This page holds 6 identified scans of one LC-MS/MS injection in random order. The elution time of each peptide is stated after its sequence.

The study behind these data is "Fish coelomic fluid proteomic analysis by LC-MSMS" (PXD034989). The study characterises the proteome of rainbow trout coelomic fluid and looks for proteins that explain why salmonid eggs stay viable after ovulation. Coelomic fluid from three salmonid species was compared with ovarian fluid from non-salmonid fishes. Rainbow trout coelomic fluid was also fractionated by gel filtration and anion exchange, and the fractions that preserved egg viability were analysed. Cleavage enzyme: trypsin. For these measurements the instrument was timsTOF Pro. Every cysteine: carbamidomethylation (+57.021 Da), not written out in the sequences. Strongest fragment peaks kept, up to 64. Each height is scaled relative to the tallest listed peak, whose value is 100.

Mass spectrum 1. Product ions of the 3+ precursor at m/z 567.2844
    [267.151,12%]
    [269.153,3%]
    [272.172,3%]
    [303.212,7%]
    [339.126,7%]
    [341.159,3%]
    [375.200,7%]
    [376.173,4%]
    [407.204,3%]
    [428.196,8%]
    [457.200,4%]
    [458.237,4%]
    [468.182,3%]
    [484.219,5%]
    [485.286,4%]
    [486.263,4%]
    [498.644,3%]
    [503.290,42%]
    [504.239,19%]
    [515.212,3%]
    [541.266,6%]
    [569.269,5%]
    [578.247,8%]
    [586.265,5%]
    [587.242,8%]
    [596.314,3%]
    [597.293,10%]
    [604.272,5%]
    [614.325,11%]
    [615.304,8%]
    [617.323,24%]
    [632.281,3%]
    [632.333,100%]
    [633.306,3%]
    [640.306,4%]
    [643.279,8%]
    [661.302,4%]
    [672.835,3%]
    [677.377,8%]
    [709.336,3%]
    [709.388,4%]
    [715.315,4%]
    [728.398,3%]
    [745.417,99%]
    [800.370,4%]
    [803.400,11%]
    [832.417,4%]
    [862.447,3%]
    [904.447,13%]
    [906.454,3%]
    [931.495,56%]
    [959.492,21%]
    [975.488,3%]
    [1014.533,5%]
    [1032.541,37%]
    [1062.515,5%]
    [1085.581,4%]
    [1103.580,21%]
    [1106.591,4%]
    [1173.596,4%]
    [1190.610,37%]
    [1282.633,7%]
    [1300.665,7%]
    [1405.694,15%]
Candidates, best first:
1) FFSQSATWIEAERK (confidence 0.99)
Labelled peaks:
    [267.151,12%] a2
    [269.153,3%] ?
    [272.172,3%] ?
    [303.212,7%] y2
    [339.126,7%] ?
    [341.159,3%] ?
    [375.200,7%] ?
    [376.173,4%] ?
    [407.204,3%] ?
    [428.196,8%] ?
    [457.200,4%] ?
    [458.237,4%] ?
    [468.182,3%] ?
    [484.219,5%] ?
    [485.286,4%] ?
    [486.263,4%] y4-NH3
    [498.644,3%] ?
    [503.290,42%] y4
    [504.239,19%] ?
    [515.212,3%] ?
    [541.266,6%] ?
    [569.269,5%] ?
    [578.247,8%] ?
    [586.265,5%] ?
    [587.242,8%] ?
    [596.314,3%] ?
    [597.293,10%] ?
    [604.272,5%] ?
    [614.325,11%] y5-H2O
    [615.304,8%] y5-NH3
    [617.323,24%] ?
    [632.281,3%] ?
    [632.333,100%] y5
    [633.306,3%] ?
    [640.306,4%] ?
    [643.279,8%] ?
    [661.302,4%] ?
    [672.835,3%] ?
    [677.377,8%] ?
    [709.336,3%] ?
    [709.388,4%] ?
    [715.315,4%] ?
    [728.398,3%] ?
    [745.417,99%] y6
    [800.370,4%] ?
    [803.400,11%] ?
    [832.417,4%] ?
    [862.447,3%] ?
    [904.447,13%] ?
    [906.454,3%] ?
    [931.495,56%] y7
    [959.492,21%] ?
    [975.488,3%] ?
    [1014.533,5%] y8-H2O
    [1032.541,37%] y8
    [1062.515,5%] ?
    [1085.581,4%] ?
    [1103.580,21%] y9
    [1106.591,4%] ?
    [1173.596,4%] ?
    [1190.610,37%] y10
    [1282.633,7%] ?
    [1300.665,7%] y11-H2O
    [1405.694,15%] y12
Eluted at 51.7 min

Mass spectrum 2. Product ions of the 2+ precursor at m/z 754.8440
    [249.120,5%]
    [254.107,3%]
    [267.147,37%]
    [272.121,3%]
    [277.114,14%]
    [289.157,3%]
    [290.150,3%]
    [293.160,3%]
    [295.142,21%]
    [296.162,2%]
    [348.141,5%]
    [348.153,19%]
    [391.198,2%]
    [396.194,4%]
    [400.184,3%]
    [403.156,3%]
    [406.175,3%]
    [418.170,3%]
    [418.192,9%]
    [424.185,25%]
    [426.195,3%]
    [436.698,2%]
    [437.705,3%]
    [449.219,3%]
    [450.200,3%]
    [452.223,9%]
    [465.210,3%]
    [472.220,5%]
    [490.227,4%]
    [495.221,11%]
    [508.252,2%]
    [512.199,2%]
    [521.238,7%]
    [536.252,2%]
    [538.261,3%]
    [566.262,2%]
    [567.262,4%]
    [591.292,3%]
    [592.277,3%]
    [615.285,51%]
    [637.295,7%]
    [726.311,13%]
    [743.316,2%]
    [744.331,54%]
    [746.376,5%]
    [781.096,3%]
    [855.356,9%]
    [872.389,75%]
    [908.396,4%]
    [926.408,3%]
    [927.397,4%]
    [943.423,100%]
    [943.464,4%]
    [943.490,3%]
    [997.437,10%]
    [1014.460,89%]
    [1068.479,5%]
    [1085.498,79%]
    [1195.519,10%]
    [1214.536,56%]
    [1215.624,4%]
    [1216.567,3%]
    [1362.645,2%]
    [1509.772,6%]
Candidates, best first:
1) FFEAAAQEYYNR (confidence 0.99)
Labelled peaks:
    [249.120,5%] ?
    [254.107,3%] ?
    [267.147,37%] a2
    [272.121,3%] internal EAA
    [277.114,14%] ?
    [289.157,3%] y2
    [290.150,3%] ?
    [293.160,3%] ?
    [295.142,21%] b2
    [296.162,2%] ?
    [348.141,5%] ?
    [348.153,19%] internal FEA
    [391.198,2%] ?
    [396.194,4%] a3
    [400.184,3%] internal AAQE
    [403.156,3%] ?
    [406.175,3%] b3-H2O
    [418.170,3%] ?
    [418.192,9%] ?
    [424.185,25%] b3
    [426.195,3%] ?
    [436.698,2%] y6++
    [437.705,3%] ?
    [449.219,3%] ?
    [450.200,3%] ?
    [452.223,9%] y3
    [465.210,3%] ?
    [472.220,5%] y7++
    [490.227,4%] ?
    [495.221,11%] b4
    [508.252,2%] ?
    [512.199,2%] ?
    [521.238,7%] ?
    [536.252,2%] ?
    [538.261,3%] a5
    [566.262,2%] b5
    [567.262,4%] ?
    [591.292,3%] ?
    [592.277,3%] ?
    [615.285,51%] y4
    [637.295,7%] b6
    [726.311,13%] y5-H2O
    [743.316,2%] ?
    [744.331,54%] y5
    [746.376,5%] ?
    [781.096,3%] ?
    [855.356,9%] y6-NH3
    [872.389,75%] y6
    [908.396,4%] ?
    [926.408,3%] y7-NH3
    [927.397,4%] ?
    [943.423,100%] y7
    [943.464,4%] ?
    [943.490,3%] ?
    [997.437,10%] y8-NH3
    [1014.460,89%] y8
    [1068.479,5%] y9-NH3
    [1085.498,79%] y9
    [1195.519,10%] ?
    [1214.536,56%] y10
    [1215.624,4%] ?
    [1216.567,3%] ?
    [1362.645,2%] ?
    [1509.772,6%] ?
Eluted at 50.5 min

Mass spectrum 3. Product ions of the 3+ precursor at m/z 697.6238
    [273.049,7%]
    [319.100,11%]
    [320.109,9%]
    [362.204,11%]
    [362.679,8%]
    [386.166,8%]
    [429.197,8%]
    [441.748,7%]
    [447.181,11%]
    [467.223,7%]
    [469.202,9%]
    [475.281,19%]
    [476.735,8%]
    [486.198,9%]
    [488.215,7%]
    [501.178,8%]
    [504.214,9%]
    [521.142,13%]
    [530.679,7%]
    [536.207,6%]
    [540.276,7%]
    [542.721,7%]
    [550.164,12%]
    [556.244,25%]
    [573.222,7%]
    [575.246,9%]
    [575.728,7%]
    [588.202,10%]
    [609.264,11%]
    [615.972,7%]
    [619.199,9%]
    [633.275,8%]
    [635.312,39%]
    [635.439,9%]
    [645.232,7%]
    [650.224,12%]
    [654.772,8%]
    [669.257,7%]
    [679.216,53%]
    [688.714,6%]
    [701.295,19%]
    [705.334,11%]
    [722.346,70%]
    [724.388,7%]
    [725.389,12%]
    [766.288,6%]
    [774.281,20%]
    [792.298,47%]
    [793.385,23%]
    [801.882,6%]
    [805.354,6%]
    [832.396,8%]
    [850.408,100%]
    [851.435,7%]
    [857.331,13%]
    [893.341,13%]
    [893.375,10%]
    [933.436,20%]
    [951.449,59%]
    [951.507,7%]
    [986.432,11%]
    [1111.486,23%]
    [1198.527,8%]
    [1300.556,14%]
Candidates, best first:
1) TGCACEITSCTGASCLNTK (confidence 0.99)
Labelled peaks:
    [273.049,7%] ?
    [319.100,11%] b3
    [320.109,9%] ?
    [362.204,11%] y3
    [362.679,8%] ?
    [386.166,8%] ?
    [429.197,8%] ?
    [441.748,7%] ?
    [447.181,11%] ?
    [467.223,7%] y9-H2O++
    [469.202,9%] ?
    [475.281,19%] y4
    [476.735,8%] ?
    [486.198,9%] ?
    [488.215,7%] ?
    [501.178,8%] ?
    [504.214,9%] ?
    [521.142,13%] internal CACE
    [530.679,7%] ?
    [536.207,6%] ?
    [540.276,7%] ?
    [542.721,7%] ?
    [550.164,12%] b5
    [556.244,25%] y10++
    [573.222,7%] ?
    [575.246,9%] ?
    [575.728,7%] ?
    [588.202,10%] ?
    [609.264,11%] ?
    [615.972,7%] ?
    [619.199,9%] ?
    [633.275,8%] ?
    [635.312,39%] y5
    [635.439,9%] ?
    [645.232,7%] ?
    [650.224,12%] ?
    [654.772,8%] ?
    [669.257,7%] ?
    [679.216,53%] b6
    [688.714,6%] ?
    [701.295,19%] ?
    [705.334,11%] y6-NH3
    [722.346,70%] y6
    [724.388,7%] ?
    [725.389,12%] ?
    [766.288,6%] ?
    [774.281,20%] b7-H2O
    [792.298,47%] b7
    [793.385,23%] y7
    [801.882,6%] ?
    [805.354,6%] ?
    [832.396,8%] y8-H2O
    [850.408,100%] y8
    [851.435,7%] ?
    [857.331,13%] ?
    [893.341,13%] b8
    [893.375,10%] ?
    [933.436,20%] y9-H2O
    [951.449,59%] y9
    [951.507,7%] ?
    [986.432,11%] ?
    [1111.486,23%] y10
    [1198.527,8%] y11
    [1300.556,14%] ?
Eluted at 36.2 min

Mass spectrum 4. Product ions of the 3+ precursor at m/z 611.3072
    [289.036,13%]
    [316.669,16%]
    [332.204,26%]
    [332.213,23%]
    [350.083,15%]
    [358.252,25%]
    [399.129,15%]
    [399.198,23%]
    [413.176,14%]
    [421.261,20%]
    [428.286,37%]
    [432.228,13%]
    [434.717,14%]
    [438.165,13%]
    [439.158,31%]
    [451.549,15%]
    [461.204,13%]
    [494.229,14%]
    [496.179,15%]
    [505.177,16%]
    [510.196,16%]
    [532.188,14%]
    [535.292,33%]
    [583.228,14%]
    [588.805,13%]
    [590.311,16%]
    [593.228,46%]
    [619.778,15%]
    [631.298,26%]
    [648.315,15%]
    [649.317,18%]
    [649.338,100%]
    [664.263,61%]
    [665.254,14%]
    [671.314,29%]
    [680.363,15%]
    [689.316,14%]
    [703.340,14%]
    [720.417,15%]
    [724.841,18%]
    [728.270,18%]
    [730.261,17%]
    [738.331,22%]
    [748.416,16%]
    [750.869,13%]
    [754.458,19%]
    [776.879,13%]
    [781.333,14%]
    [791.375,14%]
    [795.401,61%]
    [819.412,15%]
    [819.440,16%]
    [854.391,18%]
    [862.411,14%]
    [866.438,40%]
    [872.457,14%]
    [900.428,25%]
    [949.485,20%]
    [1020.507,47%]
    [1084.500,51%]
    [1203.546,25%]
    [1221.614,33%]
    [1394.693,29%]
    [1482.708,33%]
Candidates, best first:
1) HLVANNVAM[Oxidation]AHDDAPLK (confidence 0.99)
Labelled peaks:
    [289.036,13%] ?
    [316.669,16%] ?
    [332.204,26%] b3-H2O
    [332.213,23%] ?
    [350.083,15%] ?
    [358.252,25%] ?
    [399.129,15%] ?
    [399.198,23%] internal VANN
    [413.176,14%] ?
    [421.261,20%] b4
    [428.286,37%] y4
    [432.228,13%] ?
    [434.717,14%] ?
    [438.165,13%] ?
    [439.158,31%] internal AHDD
    [451.549,15%] ?
    [461.204,13%] ?
    [494.229,14%] ?
    [496.179,15%] ?
    [505.177,16%] ?
    [510.196,16%] ?
    [532.188,14%] ?
    [535.292,33%] b5
    [583.228,14%] ?
    [588.805,13%] ?
    [590.311,16%] ?
    [593.228,46%] ?
    [619.778,15%] ?
    [631.298,26%] ?
    [648.315,15%] ?
    [649.317,18%] y12++
    [649.338,100%] b6
    [664.263,61%] ?
    [665.254,14%] ?
    [671.314,29%] ?
    [680.363,15%] ?
    [689.316,14%] ?
    [703.340,14%] ?
    [720.417,15%] a7
    [724.841,18%] ?
    [728.270,18%] ?
    [730.261,17%] ?
    [738.331,22%] b14++
    [748.416,16%] b7
    [750.869,13%] ?
    [754.458,19%] ?
    [776.879,13%] ?
    [781.333,14%] ?
    [791.375,14%] y15++
    [795.401,61%] y7
    [819.412,15%] ?
    [819.440,16%] b8
    [854.391,18%] ?
    [862.411,14%] ?
    [866.438,40%] y8
    [872.457,14%] ?
    [900.428,25%] ?
    [949.485,20%] ?
    [1020.507,47%] b10-NH3
    [1084.500,51%] y10
    [1203.546,25%] ?
    [1221.614,33%] ?
    [1394.693,29%] ?
    [1482.708,33%] y14
Eluted at 26.7 min

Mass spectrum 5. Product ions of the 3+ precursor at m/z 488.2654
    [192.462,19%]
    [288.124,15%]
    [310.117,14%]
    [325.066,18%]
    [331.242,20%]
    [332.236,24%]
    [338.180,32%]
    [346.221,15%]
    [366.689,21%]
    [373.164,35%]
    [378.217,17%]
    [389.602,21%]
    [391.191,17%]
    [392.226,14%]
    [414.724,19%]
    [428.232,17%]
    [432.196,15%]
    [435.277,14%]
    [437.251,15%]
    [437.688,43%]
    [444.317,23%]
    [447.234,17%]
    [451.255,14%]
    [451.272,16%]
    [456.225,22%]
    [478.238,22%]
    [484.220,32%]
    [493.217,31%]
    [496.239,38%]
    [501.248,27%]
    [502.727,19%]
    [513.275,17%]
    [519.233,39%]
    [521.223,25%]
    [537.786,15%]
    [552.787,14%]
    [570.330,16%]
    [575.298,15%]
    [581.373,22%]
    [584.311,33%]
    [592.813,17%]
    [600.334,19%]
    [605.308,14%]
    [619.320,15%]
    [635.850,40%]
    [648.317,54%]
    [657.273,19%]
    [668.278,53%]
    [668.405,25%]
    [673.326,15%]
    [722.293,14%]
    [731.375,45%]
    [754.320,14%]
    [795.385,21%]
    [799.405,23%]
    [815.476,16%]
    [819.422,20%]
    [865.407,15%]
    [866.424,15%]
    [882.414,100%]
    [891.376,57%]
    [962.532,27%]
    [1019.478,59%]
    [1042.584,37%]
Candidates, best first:
1) KPM[Oxidation]QFFSHLLAK (confidence 0.99)
Labelled peaks:
    [192.462,19%] ?
    [288.124,15%] ?
    [310.117,14%] ?
    [325.066,18%] ?
    [331.242,20%] ?
    [332.236,24%] ?
    [338.180,32%] internal SHL
    [346.221,15%] ?
    [366.689,21%] ?
    [373.164,35%] ?
    [378.217,17%] ?
    [389.602,21%] ?
    [391.191,17%] ?
    [392.226,14%] ?
    [414.724,19%] ?
    [428.232,17%] ?
    [432.196,15%] ?
    [435.277,14%] ?
    [437.251,15%] b4-CH4SO
    [437.688,43%] ?
    [444.317,23%] y4
    [447.234,17%] ?
    [451.255,14%] ?
    [451.272,16%] ?
    [456.225,22%] ?
    [478.238,22%] ?
    [484.220,32%] b4-NH3
    [493.217,31%] ?
    [496.239,38%] ?
    [501.248,27%] b4
    [502.727,19%] ?
    [513.275,17%] ?
    [519.233,39%] internal FFSH
    [521.223,25%] ?
    [537.786,15%] ?
    [552.787,14%] ?
    [570.330,16%] ?
    [575.298,15%] ?
    [581.373,22%] y5
    [584.311,33%] ?
    [592.813,17%] ?
    [600.334,19%] ?
    [605.308,14%] ?
    [619.320,15%] y10++
    [635.850,40%] ?
    [648.317,54%] b5
    [657.273,19%] ?
    [668.278,53%] ?
    [668.405,25%] y6
    [673.326,15%] ?
    [722.293,14%] ?
    [731.375,45%] ?
    [754.320,14%] internal PM[Oxidation]QFFS
    [795.385,21%] b6
    [799.405,23%] ?
    [815.476,16%] y7
    [819.422,20%] ?
    [865.407,15%] ?
    [866.424,15%] ?
    [882.414,100%] b7
    [891.376,57%] ?
    [962.532,27%] y8
    [1019.478,59%] b8
    [1042.584,37%] ?
Eluted at 40.5 min

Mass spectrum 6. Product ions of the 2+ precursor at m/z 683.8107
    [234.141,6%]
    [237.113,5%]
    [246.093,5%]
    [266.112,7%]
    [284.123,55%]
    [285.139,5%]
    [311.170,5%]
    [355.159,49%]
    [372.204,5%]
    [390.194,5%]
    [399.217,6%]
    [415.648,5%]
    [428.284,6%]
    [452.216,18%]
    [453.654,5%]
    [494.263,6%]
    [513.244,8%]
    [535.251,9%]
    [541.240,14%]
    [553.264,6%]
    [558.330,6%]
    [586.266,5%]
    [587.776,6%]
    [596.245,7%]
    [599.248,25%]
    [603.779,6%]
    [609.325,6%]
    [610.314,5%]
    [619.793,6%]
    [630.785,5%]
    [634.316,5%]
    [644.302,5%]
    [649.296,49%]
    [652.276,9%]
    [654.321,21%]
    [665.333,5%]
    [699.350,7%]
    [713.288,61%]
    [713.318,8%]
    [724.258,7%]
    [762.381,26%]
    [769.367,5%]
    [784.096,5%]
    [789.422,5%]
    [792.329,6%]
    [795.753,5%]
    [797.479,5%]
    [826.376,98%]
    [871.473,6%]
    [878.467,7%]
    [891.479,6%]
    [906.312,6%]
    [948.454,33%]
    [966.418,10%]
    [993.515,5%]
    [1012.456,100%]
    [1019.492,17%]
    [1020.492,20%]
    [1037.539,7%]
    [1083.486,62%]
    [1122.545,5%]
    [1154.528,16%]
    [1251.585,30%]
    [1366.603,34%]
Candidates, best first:
1) DPAAWLNM[Oxidation]MSSK (confidence 0.95)
Labelled peaks:
    [234.141,6%] y2
    [237.113,5%] ?
    [246.093,5%] ?
    [266.112,7%] b3-H2O
    [284.123,55%] b3
    [285.139,5%] ?
    [311.170,5%] ?
    [355.159,49%] b4
    [372.204,5%] ?
    [390.194,5%] ?
    [399.217,6%] ?
    [415.648,5%] ?
    [428.284,6%] ?
    [452.216,18%] y4
    [453.654,5%] ?
    [494.263,6%] ?
    [513.244,8%] a5
    [535.251,9%] y5-CH4SO
    [541.240,14%] b5
    [553.264,6%] ?
    [558.330,6%] ?
    [586.266,5%] ?
    [587.776,6%] ?
    [596.245,7%] ?
    [599.248,25%] y5
    [603.779,6%] ?
    [609.325,6%] ?
    [610.314,5%] ?
    [619.793,6%] ?
    [630.785,5%] ?
    [634.316,5%] ?
    [644.302,5%] ?
    [649.296,49%] y6-CH4SO
    [652.276,9%] ?
    [654.321,21%] b6
    [665.333,5%] ?
    [699.350,7%] ?
    [713.288,61%] y6
    [713.318,8%] ?
    [724.258,7%] ?
    [762.381,26%] y7-CH4SO
    [769.367,5%] ?
    [784.096,5%] ?
    [789.422,5%] ?
    [792.329,6%] ?
    [795.753,5%] ?
    [797.479,5%] ?
    [826.376,98%] y7
    [871.473,6%] ?
    [878.467,7%] ?
    [891.479,6%] ?
    [906.312,6%] ?
    [948.454,33%] y8-CH4SO
    [966.418,10%] ?
    [993.515,5%] ?
    [1012.456,100%] y8
    [1019.492,17%] y9-CH4SO
    [1020.492,20%] y9-CH4SO M+1
    [1037.539,7%] ?
    [1083.486,62%] y9
    [1122.545,5%] ?
    [1154.528,16%] y10
    [1251.585,30%] y11
    [1366.603,34%] prec
Eluted at 65.2 min